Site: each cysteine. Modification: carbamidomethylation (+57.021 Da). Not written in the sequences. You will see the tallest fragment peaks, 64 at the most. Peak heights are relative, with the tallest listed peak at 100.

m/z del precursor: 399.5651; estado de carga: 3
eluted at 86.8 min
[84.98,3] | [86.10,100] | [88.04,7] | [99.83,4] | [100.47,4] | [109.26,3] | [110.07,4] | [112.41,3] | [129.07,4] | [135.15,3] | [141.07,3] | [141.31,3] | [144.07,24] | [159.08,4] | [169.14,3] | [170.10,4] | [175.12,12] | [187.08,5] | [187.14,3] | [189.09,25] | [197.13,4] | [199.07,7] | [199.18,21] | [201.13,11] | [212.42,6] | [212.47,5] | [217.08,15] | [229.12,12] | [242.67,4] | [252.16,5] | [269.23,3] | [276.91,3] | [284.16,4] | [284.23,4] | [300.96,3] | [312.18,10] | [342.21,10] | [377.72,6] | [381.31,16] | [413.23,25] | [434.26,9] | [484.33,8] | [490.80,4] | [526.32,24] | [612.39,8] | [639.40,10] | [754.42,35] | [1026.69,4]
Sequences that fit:
#1 DTIIDIITHR (prob. 0.99)
Mods: none
Theoretical neutral mass: 1195.6561 Da
Error: +14.5 ppm
From protein: Annexin A6 (ANXA6, P08133)
Organism: Homo sapiens
Measured neutral mass: 1195.673 Da
Residues whose order the peaks leave open: D1-T2
Peak labels:
[84.98,3] n/a | [86.10,100] imm(L/I) | [88.04,7] a1+ | [99.83,4] n/a | [100.47,4] n/a | [109.26,3] n/a | [110.07,4] imm(H) | [112.41,3] n/a | [129.07,4] n/a | [135.15,3] n/a | [141.07,3] n/a | [141.31,3] n/a | [144.07,24] n/a | [159.08,4] n/a | [169.14,3] n/a | [170.10,4] n/a | [175.12,12] y1+ | [187.08,5] n/a | [187.14,3] n/a | [189.09,25] a2+ | [197.13,4] n/a | [199.07,7] b2-H2O+ | [199.18,21] n/a | [201.13,11] int. ID-CO | [212.42,6] n/a | [212.47,5] n/a | [217.08,15] b2+ | [229.12,12] int. ID | [242.67,4] n/a | [252.16,5] n/a | [269.23,3] n/a | [276.91,3] n/a | [284.16,4] n/a | [284.23,4] n/a | [300.96,3] n/a | [312.18,10] y2+ | [342.21,10] int. IID | [377.72,6] y6++ | [381.31,16] n/a | [413.23,25] y3+ | [434.26,9] y7++ | [484.33,8] n/a | [490.80,4] y8++ | [526.32,24] y4+ | [612.39,8] n/a | [639.40,10] y5+ | [754.42,35] y6+ | [1026.69,4] n/a

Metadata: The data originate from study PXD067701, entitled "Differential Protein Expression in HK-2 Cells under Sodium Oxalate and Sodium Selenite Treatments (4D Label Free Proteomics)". The specimen is from Homo sapiens. Protease for the digest: trypsin. Acquisition: HCD on Q Exactive.